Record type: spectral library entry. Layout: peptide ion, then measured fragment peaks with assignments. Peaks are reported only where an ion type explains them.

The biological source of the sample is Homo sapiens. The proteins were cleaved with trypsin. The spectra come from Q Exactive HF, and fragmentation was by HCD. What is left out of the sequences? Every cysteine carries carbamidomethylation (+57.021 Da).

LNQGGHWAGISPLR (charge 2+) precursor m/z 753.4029
101.072 16 imm(Q)
110.072 41 imm(H)
175.119 100 y1
186.087 10 internal QG
228.135 12 b2
243.110 12 internal NQ
368.229 15 y3-NH3
385.256 15 y3
472.288 43 y4
579.299 16 a6
607.298 17 b6
630.831 12 y12-H2O++
631.331 19 y12-NH3++
642.394 60 y6
696.859 11 y13++
713.430 100 y7
793.377 16 b7
899.512 97 y8
1150.608 21 y11
1201.562 19 b12-NH3
1261.632 13 y12-NH3
Conf.: almost certain

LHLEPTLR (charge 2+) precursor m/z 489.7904
110.072 59 imm(H)
158.093 4 y1-NH3
175.119 33 y1
223.155 42 a2
251.150 100 b2
288.203 4 y2
346.226 3 b3-H2O
364.235 15 b3
433.250 31 y7++
469.278 13 y4-NH3
486.304 59 y4
597.334 5 y5-H2O
615.346 43 y5
728.430 87 y6
Conf.: almost certain

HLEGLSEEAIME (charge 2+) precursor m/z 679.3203
102.055 43 imm(E)
104.053 91 imm(M)
110.072 39 imm(H)
130.050 10 y1-H2O
148.061 67 y1
183.113 12 internal LS-H2O
199.072 9 internal SE-H2O
201.123 16 internal LS
215.139 18 internal LE-CO
217.082 10 internal SE
243.134 17 internal LE
245.132 9 internal IM
251.151 16 b2
259.092 14 internal EE
261.091 8 y2-H2O
279.100 88 y2
374.684 12 b7-H2O++
550.300 18 b5
766.372 13 b7
895.417 65 b8
948.437 13 b9-H2O
966.451 100 b9
1079.538 40 b10
Conf.: almost certain

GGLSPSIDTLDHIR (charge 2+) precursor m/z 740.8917
110.072 27 imm(H)
175.119 46 y1
228.135 47 b3
315.167 18 b4
425.263 66 y3
574.807 16 y10-H2O++
583.811 52 y10++
754.421 31 y6
869.446 53 y7
982.534 18 y8
1166.615 100 y10
Conf.: almost certain

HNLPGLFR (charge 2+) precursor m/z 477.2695
110.072 100 imm(H)
120.081 15 imm(F)
127.087 5 internal PG-CO
155.082 7 internal PG
158.093 2 y1-NH3
175.119 17 y1
235.083 9 b2-NH3
252.109 29 b2
268.165 5 internal LPG
347.182 21 b3-H2O
365.191 6 b3
492.293 3 y4
572.319 7 y5-NH3
589.346 35 y5
702.430 19 y6
799.449 3 y7-NH3
816.472 28 y7
Conf.: almost certain

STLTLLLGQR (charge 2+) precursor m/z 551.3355
161.093 17 a2
171.077 29 b2-H2O
175.119 42 y1
187.144 29 internal TL-CO
189.087 23 b2
197.129 24 internal TL-H2O
215.140 33 internal TL
360.199 72 y3
473.284 31 y4
586.367 86 y5
699.451 31 y6
800.498 100 y7
Conf.: almost certain